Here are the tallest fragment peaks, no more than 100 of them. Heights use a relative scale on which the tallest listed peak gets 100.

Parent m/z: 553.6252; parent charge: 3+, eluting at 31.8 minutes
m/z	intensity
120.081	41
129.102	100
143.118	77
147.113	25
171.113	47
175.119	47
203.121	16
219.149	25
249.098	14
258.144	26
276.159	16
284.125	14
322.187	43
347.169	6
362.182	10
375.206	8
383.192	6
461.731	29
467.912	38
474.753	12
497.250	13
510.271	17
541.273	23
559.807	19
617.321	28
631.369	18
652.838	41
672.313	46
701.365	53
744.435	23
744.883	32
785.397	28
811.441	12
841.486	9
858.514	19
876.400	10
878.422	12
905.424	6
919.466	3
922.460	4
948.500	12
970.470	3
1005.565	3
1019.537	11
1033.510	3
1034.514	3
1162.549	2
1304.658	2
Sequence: GLSPADVAHEHLKER (confidence 99%)
Monoisotopic mass: 1657.8536 Da | Precursor error: +0.1 ppm | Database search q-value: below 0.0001 | Species: Mus musculus | Observed mass: 1657.854 Da | Order taken from the database: G1-L2, E10-E14
Fragment annotation:
y(1)	175.119
y(6)	811.441
y(7)	948.500
y(7)++	474.753
y(8)	1019.537
y(8)++	510.271
y(9)++	559.807
y(10)++	617.321
y(11)	1304.658
y(11)++	652.838
y(12)++	701.365
y(12)+++	467.912
y(13)++	744.883
b(2)	171.113
b(3)	258.144
a(2)	143.118
PAD internal	284.125
PADV internal	383.192

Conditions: The origin of the sample is Mus musculus. Sample conditions: material: nuclear extract; extract: GFP-trap immunoprecipitate. Proteins were subjected to digestion with trypsin. Data were collected with HCD fragmentation on Q Exactive HF-X.